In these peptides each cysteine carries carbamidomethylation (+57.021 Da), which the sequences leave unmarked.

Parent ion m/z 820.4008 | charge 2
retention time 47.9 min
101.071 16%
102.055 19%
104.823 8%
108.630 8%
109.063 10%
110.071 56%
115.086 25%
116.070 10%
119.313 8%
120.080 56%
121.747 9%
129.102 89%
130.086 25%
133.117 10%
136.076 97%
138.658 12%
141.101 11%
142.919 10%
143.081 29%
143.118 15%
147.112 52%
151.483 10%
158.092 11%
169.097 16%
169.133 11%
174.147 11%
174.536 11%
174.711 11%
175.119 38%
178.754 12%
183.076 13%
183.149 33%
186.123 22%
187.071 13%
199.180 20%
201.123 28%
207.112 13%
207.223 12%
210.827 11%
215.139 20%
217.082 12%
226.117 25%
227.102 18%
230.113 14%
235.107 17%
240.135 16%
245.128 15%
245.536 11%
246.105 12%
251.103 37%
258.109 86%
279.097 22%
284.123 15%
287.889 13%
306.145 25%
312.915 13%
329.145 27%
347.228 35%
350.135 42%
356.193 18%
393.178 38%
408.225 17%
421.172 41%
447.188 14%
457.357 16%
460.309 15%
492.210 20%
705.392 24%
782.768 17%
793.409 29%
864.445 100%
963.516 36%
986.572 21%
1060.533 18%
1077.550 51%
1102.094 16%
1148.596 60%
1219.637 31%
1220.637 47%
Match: AADYAANVADW[Dioxidation]ISLK 0.90
Mods: dioxidation on W11
Elemental formula: C73H110N18O25
Monoisotopic mass: 1638.7890 Da
Share of listed intensity explained: 50%
Backbone bonds with an ion: 11 of 14
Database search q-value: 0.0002
Precursor neutral mass: 1638.787 Da
Matched peaks: a2 at 115.086 | y1-H2O at 129.102 | y1-NH3 at 130.086 | Imm-Y at 136.076 | b2 at 143.081 | y1 at 147.112 | a3 at 230.113 | b3 at 258.109 | int(YAA) at 306.145 | y3 at 347.228 | int(ADY) at 350.135 | int(AANV) at 356.193 | a4 at 393.178 | b4 at 421.172 | int(DW[Dioxidation]I) at 447.188 | y4 at 460.309 | b5 at 492.210 | y6 at 793.409 | y7 at 864.445 | y8 at 963.516 | y9-NH3 at 1060.533 | y9 at 1077.550 | y10 at 1148.596 | y11 at 1219.637

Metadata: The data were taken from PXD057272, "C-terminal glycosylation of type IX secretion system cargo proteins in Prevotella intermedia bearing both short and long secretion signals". Sampled organism(s): Prevotella intermedia ATCC 25611 = DSM 20706. Conditions of this sample: strain: ATCC 25611; medium: brain-heart infusion and tryptic soy broth with hemin, vitamin K and cysteine; time: 24 h growth. Protein digestion was performed with trypsin. Mass spectrometer: Orbitrap Fusion Lumos.